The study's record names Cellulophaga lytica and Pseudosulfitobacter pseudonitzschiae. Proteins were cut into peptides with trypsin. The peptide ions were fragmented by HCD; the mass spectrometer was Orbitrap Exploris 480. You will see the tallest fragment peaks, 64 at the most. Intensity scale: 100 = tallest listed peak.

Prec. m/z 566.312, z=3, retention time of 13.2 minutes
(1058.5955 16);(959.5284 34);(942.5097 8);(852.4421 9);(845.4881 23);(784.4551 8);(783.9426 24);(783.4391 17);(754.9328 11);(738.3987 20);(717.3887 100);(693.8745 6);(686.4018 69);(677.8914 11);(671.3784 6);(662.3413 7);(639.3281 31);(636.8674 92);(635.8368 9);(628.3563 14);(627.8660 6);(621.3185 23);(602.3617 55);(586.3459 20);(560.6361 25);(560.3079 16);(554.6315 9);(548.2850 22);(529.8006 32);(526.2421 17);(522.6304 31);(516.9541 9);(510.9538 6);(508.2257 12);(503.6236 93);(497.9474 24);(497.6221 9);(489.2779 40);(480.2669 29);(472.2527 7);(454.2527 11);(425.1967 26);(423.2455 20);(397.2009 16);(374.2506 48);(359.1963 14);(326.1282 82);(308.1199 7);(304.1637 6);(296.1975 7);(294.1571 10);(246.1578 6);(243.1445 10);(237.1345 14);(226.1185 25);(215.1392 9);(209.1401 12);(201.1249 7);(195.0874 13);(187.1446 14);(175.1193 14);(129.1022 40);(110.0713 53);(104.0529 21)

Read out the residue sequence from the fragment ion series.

The precursor at m/z 566.312 with charge 3+ has a neutral mass of 1695.914 Da.

Beginning at water plus a proton (19.018), read the y ions from the C-terminus:
y1 175.1193: +156.1015 = R
y2 246.1578: +71.0385 = A
y3 374.2506: +128.0928 = K
y4 489.2779: +115.0273 = D
y5 602.3617: +113.0838 = L/I
y6 717.3887: +115.0270 = D
y7 845.4881: +128.0994 = K
y8 959.5284: +114.0403 = N
y9 1058.5955: +99.0671 = V
The last y ion falls 638.33 short of MH+, which corresponds to a gap (residues unknown)

b series, N-terminal residue first, counted from a proton (1.007):
b 326.1282: +325.1209 = a gap (residues unknown)
b 425.1967: +99.0685 = V
b 526.2421: +101.0454 = T
b 639.3281: +113.0860 = L/I
b 738.3987: +99.0706 = V
b 852.4421: +114.0434 = N

Reading, N- to C-terminus: [325.1209]VTLVNKDLDKAR (unresolved stretches are given as masses). I and L are not distinguished.

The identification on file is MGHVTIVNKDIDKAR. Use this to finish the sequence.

- MGH: calculated 325.121, observed 325.1209
Total: 1695.909 Da calculated, 1695.914 Da from the precursor.

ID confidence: almost certain
Identified fragments:
- 717.3887: y6
- 503.6236: y13(3+)
- 636.8674: y11(2+)
- 326.1282: b3
- 686.4018: y12(2+)
- 602.3617: y5
- 110.0713: imm(H)
- 374.2506: y3
- 489.2779: y4
- 959.5284: y8
- 529.8006: y9(2+)
- 639.3281: b6
- 522.6304: y14(3+)
- 480.2669: y8(2+)
- 425.1967: b4
- 560.6361: p-NH3(3+)
- 783.9426: y14(2+) M+1
- 845.4881: y7
- 621.3185: b6-H2O
- 548.2850: b10(2+)
- 104.0529: imm(M)
- 738.3987: b7
- 423.2455: y7(2+)
- 586.3459: y10(2+)
- 783.4391: y14(2+)
- 526.2421: b5
- 397.2009: a4
- 560.3079: p-H2O(3+)
- 1058.5955: y9
- 237.1345: internal HV
- 628.3563: y11-NH3(2+)
- 175.1193: y1
- 187.1446: internal TI-CO
- 359.1963: y6(2+)
- 195.0874: internal GH
- 209.1401: internal HV-CO
- 754.9328: y13(2+)
- 677.8914: y12-NH3(2+)
- 243.1445: internal NK
- 294.1571: internal GHV
- 215.1392: internal TI
- 852.4421: b8
- 662.3413: b12(2+)
- 308.1199: b3-H2O
- 201.1249: internal VT
- 472.2527: y4-NH3
- 246.1578: y2
- 627.8660: y11-H2O(2+)